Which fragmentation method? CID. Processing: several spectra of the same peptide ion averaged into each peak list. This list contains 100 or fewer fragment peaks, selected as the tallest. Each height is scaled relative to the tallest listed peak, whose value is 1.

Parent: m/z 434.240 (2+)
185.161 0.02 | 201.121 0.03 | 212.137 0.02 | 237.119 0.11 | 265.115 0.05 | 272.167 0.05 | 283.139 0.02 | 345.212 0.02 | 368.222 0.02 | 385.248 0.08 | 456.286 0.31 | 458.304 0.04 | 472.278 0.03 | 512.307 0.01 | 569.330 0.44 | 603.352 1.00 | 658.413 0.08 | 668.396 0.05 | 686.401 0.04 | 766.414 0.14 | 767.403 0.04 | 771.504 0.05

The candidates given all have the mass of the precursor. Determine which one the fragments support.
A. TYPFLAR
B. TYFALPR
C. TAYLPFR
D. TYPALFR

Option B, TYFALPR. Matches (b and y ions) = 3 for A, 6 for B, 1 for C and 3 for D.

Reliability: 0.99
Annotation: 272.167 y2; 385.248 y3; 456.286 y4; 603.352 y5; 766.414 y6; 265.115 b2; 368.222 y3-NH3; 237.119 a2